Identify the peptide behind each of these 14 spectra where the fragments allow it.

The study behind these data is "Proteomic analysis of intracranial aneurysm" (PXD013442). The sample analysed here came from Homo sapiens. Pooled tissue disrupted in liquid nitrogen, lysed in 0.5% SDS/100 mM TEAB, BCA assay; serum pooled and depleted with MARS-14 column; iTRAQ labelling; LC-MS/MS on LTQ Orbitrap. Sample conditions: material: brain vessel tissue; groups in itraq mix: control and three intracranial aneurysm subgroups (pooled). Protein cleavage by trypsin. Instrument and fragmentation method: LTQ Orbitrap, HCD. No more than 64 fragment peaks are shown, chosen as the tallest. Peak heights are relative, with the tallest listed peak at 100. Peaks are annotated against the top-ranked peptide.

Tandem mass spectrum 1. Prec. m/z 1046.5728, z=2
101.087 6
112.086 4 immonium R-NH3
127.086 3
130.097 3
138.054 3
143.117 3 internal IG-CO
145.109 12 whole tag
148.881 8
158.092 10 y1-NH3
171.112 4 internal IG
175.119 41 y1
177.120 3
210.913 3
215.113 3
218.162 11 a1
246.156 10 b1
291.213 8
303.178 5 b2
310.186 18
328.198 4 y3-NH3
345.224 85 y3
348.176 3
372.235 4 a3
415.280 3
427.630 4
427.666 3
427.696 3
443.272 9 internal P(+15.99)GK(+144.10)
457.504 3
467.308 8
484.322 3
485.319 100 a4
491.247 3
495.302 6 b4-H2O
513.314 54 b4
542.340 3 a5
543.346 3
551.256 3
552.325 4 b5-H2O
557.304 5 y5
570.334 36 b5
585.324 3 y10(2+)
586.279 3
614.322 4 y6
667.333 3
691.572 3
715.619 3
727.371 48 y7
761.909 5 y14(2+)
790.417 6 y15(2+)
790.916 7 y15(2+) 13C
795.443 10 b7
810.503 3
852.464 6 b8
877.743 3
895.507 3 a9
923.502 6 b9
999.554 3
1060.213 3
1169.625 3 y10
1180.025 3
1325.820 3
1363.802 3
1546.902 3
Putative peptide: (+144.10)-TGPIGPQGAP(+15.99)GK(+144.10)P(+15.99)GPDGLR
Assignment confidence: likely, 75%
Other contenders: something unlisted [unlikely, 25%]

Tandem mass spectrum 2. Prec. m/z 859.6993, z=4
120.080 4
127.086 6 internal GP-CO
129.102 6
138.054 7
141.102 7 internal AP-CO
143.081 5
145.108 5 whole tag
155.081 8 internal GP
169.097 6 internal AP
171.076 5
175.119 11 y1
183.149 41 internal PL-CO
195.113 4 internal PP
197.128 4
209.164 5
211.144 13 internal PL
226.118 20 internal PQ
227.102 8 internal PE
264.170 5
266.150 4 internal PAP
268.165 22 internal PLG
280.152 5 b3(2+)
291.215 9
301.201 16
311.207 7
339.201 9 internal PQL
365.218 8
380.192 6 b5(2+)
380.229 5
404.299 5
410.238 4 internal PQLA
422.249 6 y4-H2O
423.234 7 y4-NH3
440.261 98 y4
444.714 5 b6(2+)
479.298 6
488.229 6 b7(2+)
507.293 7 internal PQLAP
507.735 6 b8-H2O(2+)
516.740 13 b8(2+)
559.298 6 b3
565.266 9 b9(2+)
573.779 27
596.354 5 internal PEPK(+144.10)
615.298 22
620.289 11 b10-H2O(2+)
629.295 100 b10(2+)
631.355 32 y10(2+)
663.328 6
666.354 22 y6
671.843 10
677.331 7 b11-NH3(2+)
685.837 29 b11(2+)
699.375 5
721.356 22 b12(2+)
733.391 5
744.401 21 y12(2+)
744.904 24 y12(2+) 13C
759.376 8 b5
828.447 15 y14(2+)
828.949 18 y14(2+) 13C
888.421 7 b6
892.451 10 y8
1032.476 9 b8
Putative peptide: (+144.10)-REEAEESGPQLAPLGAPAPEPK(+144.10)PEPEPPAR with an M+1 precursor
Assignment confidence: confident, 99%
Elemental formula: C145[13C]6H240N40[15N]2O49; Theoretical neutral mass: 3433.7721 Da; Intensity explained: 80%; Backbone bonds with an ion: 16 of 29; Source protein: EF-hand domain-containing protein D1 (EFHD1, Q9BUP0)

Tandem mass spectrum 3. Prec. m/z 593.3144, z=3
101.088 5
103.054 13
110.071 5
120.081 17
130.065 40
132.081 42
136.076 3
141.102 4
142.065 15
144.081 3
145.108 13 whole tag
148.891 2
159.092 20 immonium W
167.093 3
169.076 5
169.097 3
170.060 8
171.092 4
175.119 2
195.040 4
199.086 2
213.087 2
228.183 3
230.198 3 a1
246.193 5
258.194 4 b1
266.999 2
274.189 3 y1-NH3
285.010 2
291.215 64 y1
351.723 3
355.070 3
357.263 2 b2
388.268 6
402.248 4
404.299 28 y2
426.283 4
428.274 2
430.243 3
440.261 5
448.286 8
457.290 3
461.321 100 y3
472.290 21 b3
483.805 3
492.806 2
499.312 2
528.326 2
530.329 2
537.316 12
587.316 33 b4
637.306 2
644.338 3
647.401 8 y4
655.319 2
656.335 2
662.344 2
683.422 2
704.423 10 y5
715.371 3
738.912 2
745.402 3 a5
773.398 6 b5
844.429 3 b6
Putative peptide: (+144.10)-IVDDWANDGWGLK(+144.10) with an M+1 precursor
Assignment confidence: probable, 90%
Elemental formula: C76[13C]6H121N19[15N]2O23; Theoretical neutral mass: 1775.9086 Da; Intensity explained: 53%; Backbone bonds with an ion: 11 of 12; Source protein: Calnexin (CANX, P27824)

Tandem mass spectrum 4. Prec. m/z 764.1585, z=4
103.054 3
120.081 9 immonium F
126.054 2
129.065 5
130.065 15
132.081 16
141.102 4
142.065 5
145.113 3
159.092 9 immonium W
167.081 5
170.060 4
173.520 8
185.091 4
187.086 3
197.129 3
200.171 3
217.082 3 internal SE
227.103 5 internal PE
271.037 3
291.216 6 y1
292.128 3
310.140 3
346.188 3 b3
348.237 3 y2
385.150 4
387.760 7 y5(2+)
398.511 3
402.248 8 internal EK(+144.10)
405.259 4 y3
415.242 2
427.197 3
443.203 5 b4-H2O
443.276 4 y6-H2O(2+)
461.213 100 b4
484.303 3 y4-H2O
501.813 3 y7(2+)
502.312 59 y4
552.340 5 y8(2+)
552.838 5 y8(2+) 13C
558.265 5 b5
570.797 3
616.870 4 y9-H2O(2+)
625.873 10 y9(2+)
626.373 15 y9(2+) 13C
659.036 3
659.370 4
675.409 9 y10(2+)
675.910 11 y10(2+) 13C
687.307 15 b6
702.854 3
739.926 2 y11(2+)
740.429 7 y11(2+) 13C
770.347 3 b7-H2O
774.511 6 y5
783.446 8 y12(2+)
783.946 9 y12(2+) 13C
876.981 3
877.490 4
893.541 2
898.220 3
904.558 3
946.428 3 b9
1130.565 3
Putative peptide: (+144.10)-GGSDPETTGIQIWSEVFTVEK(+144.10)PGGK(+144.10) with an M+2 precursor
Assignment confidence: confident, 99%
Elemental formula: C128[13C]9H215N32[15N]3O43; Theoretical neutral mass: 3050.5926 Da; Intensity explained: 72%; Backbone bonds with an ion: 16 of 24; Source protein: Atlastin-3 (ATL3, Q6DD88)

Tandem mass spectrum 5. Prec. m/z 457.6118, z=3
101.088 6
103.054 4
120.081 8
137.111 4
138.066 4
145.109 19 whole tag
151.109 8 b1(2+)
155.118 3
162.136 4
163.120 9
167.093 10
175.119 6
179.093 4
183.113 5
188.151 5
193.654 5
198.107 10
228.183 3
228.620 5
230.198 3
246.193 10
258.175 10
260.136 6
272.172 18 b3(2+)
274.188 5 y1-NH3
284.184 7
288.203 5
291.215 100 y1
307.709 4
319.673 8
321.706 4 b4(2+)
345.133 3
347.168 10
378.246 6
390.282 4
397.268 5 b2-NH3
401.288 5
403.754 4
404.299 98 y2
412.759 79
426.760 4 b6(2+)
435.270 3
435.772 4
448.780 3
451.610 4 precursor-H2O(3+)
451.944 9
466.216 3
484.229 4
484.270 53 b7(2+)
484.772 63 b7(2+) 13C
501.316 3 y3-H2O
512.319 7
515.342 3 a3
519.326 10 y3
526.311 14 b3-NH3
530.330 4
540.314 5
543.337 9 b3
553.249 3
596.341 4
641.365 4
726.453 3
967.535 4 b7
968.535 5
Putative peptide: (+144.10)-RLEVD(-18.01)IDIK(+144.10)
Assignment confidence: probable, 85%
Other contenders: something unlisted [unlikely, 15%]
Elemental formula: C56[13C]6H107N15[15N]2O17; Theoretical neutral mass: 1369.8173 Da; Intensity explained: 57%; Backbone bonds with an ion: 6 of 8; Source protein: Fibrinogen alpha chain (FGA, P02671)

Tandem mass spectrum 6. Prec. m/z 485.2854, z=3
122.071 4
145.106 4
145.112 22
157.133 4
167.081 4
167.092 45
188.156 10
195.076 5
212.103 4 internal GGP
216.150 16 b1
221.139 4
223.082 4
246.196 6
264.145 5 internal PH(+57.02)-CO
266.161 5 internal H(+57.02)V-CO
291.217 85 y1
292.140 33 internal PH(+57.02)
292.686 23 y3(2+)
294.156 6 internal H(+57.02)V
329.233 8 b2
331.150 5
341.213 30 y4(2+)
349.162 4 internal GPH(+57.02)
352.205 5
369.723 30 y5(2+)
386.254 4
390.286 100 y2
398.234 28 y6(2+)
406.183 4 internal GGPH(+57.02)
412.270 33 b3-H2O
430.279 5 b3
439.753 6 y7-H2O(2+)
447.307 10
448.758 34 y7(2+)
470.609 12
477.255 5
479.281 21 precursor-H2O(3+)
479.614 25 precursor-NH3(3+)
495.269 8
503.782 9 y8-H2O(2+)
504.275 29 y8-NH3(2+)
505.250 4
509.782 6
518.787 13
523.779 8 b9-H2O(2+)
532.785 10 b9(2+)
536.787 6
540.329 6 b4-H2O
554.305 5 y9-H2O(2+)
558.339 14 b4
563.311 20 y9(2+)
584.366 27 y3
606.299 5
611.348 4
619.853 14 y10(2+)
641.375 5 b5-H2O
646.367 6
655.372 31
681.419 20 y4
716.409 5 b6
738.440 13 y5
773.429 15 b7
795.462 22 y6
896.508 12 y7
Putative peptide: (+144.10)-ALTQTGGPH(+57.02)VK(+144.10)
Assignment confidence: probable, 90%
Elemental formula: C58[13C]6H108N18[15N]2O18; Theoretical neutral mass: 1452.8292 Da; Intensity explained: 76%; Backbone bonds with an ion: 10 of 10; Source protein: Filamin-A (FLNA, P21333)

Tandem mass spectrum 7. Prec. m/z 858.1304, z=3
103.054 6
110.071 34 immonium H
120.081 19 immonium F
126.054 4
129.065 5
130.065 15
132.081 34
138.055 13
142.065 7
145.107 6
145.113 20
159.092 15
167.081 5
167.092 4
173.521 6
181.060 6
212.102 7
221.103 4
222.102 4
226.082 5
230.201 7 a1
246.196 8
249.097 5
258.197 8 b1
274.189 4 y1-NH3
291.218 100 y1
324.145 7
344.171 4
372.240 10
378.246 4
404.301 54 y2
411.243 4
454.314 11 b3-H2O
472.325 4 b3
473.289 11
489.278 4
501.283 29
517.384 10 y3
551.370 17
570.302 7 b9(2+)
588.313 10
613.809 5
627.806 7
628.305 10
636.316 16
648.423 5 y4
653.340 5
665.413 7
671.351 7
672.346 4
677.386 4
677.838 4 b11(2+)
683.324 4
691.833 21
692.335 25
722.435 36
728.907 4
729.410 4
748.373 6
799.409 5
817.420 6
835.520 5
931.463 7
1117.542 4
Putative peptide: (+144.10)-IITHPNFN(+0.98)GNTLDNDIMLIK(+144.10)
Assignment confidence: possible, 50%
Other contenders: (+144.10)-IITHPN(+0.98)FNGNTLDNDIMLIK(+144.10) [unlikely, 15%]; something unlisted [unlikely, 35%]

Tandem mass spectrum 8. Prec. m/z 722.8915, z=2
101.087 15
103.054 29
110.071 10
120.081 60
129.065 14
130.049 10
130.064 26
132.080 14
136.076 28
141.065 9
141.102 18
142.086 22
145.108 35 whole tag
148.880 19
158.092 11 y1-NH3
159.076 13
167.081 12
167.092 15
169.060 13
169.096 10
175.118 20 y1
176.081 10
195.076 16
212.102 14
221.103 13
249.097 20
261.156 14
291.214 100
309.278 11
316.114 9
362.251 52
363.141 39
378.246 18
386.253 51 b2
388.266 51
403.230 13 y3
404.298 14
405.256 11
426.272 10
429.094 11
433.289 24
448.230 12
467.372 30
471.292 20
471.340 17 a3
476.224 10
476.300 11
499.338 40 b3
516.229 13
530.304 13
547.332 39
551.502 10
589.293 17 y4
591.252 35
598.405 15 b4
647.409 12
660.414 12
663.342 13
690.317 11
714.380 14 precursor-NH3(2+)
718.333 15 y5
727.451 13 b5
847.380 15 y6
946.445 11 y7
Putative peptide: (+144.10)-IQLVEEE(+57.02)LDR
Assignment confidence: likely, 70%
Other contenders: (+144.10)-IQLVEE(+57.02)ELDR [unlikely, 5%]; something unlisted [unlikely, 25%]

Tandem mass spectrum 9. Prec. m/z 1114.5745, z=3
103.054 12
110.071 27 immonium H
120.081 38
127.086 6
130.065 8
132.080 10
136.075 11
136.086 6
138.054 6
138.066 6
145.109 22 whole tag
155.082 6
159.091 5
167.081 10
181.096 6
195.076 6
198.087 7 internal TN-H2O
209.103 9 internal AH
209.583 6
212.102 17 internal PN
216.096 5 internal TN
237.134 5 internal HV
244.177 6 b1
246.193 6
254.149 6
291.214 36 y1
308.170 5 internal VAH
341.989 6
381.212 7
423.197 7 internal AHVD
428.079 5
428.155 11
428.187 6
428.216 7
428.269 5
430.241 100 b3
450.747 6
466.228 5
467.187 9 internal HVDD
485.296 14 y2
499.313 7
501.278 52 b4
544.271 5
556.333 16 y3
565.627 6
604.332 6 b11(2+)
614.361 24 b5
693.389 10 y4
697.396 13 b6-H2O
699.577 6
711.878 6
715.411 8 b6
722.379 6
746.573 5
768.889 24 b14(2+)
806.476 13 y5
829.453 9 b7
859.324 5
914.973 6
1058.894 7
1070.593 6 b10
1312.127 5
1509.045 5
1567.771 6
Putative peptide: (+144.10)-VADALTNAVAHVDDMPNALSALSDLHAH(+57.02)K(+144.10)
Assignment confidence: likely, 75%
Other contenders: something unlisted [unlikely, 25%]

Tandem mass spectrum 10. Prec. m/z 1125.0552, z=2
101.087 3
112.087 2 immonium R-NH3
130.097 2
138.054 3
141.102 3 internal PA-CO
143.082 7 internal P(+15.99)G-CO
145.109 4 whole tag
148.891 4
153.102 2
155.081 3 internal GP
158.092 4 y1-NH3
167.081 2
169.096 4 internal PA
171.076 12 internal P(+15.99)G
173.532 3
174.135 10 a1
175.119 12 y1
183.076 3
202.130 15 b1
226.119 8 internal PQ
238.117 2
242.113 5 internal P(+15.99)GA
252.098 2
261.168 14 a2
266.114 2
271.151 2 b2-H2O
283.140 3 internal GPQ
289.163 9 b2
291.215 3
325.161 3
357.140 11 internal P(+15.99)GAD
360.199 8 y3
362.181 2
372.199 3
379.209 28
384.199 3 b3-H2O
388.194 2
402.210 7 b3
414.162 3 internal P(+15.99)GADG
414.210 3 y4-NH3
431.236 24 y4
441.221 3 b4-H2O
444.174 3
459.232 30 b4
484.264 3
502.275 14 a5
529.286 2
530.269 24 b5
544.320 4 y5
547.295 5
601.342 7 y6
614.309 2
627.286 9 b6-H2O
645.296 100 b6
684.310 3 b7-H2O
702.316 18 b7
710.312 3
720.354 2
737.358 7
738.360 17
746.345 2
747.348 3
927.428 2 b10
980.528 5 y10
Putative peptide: (+144.10)-GSP(+15.99)GADGPAGAP(+15.99)GTPGPQGIAGQR
Assignment confidence: likely, 75%
Other contenders: something unlisted [unlikely, 25%]

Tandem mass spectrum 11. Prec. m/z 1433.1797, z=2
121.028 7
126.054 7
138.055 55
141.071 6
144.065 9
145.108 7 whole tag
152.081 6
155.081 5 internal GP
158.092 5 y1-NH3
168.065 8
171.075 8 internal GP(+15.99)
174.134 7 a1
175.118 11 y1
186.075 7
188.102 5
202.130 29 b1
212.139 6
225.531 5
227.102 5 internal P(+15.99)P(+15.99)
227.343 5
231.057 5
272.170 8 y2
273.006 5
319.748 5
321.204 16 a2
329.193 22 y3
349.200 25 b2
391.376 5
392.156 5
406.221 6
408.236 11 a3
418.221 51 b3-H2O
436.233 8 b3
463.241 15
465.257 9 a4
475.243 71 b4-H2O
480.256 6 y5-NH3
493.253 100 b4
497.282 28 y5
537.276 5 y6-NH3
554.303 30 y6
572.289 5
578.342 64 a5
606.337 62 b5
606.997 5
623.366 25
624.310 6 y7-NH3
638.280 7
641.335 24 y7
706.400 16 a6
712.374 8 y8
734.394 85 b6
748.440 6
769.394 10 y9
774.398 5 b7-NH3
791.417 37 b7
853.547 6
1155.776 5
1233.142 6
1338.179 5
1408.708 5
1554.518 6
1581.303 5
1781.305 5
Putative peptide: (+144.10)-GFSGLQGP(+15.99)P(+15.99)GPP(+15.99)GSP(+15.99)GEQGPSGASGPAGPR
Assignment confidence: unlikely, 20%
Other contenders: (+144.10)-GFSGLQGPP(+15.99)GP(+15.99)P(+15.99)GSP(+15.99)GEQGPSGASGPAGPR [unlikely, 20%]; (+144.10)-GFSGLQGPP(+15.99)GPP(+15.99)GSP(+15.99)GEQGP(+15.99)SGASGPAGPR [unlikely, 20%]; something unlisted [possible, 40%]

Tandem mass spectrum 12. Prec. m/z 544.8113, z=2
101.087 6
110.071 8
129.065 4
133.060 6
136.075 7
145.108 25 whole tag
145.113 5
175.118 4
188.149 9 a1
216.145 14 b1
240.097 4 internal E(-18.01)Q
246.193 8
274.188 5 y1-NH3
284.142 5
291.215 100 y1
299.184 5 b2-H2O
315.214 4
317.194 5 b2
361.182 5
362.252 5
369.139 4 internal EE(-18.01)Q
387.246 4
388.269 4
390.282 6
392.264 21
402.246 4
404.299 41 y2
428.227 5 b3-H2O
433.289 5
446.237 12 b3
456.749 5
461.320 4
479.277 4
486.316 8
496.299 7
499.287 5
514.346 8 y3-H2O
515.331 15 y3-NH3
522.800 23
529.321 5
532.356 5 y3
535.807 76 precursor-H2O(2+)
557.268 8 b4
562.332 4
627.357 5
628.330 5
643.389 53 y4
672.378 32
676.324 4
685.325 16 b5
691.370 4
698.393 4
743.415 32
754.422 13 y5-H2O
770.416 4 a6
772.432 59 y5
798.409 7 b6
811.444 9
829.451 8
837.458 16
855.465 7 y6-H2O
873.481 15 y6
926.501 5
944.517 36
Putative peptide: (+144.10)-ATEE(-18.01)QLK(+144.10)
Assignment confidence: probable, 90%
Elemental formula: C42[13C]6H81N11[15N]2O15; Theoretical neutral mass: 1087.6117 Da; Intensity explained: 60%; Backbone bonds with an ion: 6 of 6

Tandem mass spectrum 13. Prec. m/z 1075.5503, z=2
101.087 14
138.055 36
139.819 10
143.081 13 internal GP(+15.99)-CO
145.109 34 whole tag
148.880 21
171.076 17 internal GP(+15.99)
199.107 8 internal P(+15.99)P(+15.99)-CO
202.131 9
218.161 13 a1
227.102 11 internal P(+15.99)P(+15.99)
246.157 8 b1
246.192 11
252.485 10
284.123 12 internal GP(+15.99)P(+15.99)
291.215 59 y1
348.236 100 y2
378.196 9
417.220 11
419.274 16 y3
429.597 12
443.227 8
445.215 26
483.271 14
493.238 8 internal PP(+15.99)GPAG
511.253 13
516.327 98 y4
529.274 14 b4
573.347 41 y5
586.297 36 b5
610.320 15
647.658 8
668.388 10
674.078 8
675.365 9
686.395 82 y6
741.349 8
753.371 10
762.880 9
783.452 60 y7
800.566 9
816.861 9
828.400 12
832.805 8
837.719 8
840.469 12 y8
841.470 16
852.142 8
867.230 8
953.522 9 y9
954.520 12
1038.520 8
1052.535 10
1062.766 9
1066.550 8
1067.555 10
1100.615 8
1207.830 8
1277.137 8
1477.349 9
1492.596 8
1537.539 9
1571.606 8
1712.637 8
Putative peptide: (+144.10)-TGP(+15.99)P(+15.99)GPSGISGP(+15.99)P(+15.99)GPP(+15.99)GPAGK(+144.10)
Assignment confidence: likely, 65%
Other contenders: (+144.10)-TGP(+15.99)P(+15.99)GP(+15.99)SGISGPP(+15.99)GPP(+15.99)GPAGK(+144.10) [unlikely, 10%]; something unlisted [unlikely, 25%]

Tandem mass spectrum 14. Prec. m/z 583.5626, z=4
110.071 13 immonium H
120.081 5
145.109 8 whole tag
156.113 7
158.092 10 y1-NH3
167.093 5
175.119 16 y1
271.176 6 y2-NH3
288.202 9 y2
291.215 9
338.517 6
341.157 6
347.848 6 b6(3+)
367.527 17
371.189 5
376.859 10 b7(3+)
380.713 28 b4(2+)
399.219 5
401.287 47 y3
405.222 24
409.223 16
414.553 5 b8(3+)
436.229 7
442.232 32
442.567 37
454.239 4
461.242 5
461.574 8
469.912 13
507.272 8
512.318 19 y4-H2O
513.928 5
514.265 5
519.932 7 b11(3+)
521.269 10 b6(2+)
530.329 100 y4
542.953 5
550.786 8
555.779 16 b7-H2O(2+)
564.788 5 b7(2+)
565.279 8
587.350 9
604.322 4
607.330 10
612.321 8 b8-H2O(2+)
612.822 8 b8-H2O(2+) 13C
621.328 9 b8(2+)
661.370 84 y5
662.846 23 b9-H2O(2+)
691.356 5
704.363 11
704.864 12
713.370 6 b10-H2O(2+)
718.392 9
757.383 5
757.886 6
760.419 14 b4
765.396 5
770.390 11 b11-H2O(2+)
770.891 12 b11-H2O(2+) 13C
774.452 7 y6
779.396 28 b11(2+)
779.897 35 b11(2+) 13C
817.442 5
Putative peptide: (+144.10)-NNK(+144.10)DSH(+57.02)SLTTNIMEILR
Assignment confidence: likely, 70%
Other contenders: something unlisted [unlikely, 30%]